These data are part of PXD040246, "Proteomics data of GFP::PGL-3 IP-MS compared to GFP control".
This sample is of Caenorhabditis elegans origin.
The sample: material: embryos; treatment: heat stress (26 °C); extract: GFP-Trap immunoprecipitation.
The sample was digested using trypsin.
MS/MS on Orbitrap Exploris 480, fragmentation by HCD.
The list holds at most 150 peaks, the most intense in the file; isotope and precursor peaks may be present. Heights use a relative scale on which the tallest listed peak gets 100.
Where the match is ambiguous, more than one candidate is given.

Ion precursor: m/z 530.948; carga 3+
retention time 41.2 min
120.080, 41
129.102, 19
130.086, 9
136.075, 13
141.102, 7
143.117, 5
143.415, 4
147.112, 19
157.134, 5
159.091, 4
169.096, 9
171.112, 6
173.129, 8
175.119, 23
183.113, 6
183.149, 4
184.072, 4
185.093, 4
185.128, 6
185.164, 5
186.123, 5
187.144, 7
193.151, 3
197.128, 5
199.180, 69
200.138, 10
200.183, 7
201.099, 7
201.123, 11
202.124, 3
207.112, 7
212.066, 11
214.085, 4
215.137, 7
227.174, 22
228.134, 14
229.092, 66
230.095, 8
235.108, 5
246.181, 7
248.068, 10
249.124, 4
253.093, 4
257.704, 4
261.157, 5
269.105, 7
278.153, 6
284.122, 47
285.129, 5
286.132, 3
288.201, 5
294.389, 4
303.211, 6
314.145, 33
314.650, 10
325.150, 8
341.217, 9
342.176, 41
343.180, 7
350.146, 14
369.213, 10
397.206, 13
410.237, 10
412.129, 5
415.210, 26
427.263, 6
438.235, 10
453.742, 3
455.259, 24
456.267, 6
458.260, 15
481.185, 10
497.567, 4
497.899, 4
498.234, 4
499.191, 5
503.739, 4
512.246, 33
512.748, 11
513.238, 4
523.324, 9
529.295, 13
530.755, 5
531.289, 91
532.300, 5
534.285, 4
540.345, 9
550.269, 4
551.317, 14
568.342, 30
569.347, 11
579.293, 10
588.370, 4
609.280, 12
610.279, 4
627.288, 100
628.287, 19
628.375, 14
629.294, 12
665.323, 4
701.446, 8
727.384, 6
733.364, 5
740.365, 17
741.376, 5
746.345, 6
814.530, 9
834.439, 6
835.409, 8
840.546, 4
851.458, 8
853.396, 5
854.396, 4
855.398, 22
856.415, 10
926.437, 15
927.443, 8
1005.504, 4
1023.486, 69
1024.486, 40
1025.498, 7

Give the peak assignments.
147.112: y1 | 278.153: y2 | 415.210: y3 | 627.288: y5 | 314.145: y5 2+ | 740.365: y6 | 855.398: y7 | 926.437: y8 | 1023.486: y9 | 512.246: y9 2+ | 227.174: b2 | 341.217: b3 | 455.259: b4 | 568.342: b5 | 851.458: b8 | 129.102: y1-H2O | 130.086: y1-NH3 | 609.280: y5-H2O | 503.739: y9-NH3 2+ | 438.235: b4-NH3 | 551.317: b5-NH3 | 834.439: b8-NH3 | 199.180: a2 | 427.263: a4 | 540.345: a5 | 141.102: internal PA-CO | 169.096: internal PA | 200.138: internal LN-CO | 228.134: internal LN | 229.092: internal NN | 253.093: internal DH | 269.105: internal HM | 284.122: internal PAD | 342.176: internal LNN | 350.146: internal PDH | 397.206: internal LPAD | 481.185: internal PDHM | 200.183: a2 M+1 | 230.095: internal NN M+1 | 285.129: internal PAD M+1 | 314.650: y5 2+ M+1 | 343.180: internal LNN M+1 | 512.748: y9 2+ M+1 | 569.347: b5 M+1 | 610.279: y5-H2O M+1 | 628.287: y5 M+1 | 629.294: y5 M+2 | 927.443: y8 M+1 | 1024.486: y9 M+1 | 1025.498: y9 M+2

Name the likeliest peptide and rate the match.
LLNNLPADIPDHMK (confidence 99%)

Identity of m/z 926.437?
The ion y8 accounts for m/z 926.437: the last 8 residues (ADIPDHMK), charge 1+.

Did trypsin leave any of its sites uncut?
No missed sites.

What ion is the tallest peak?
The peak at m/z 627.288 belongs to y5, i.e. the last 5 residues (PDHMK), charge 1+.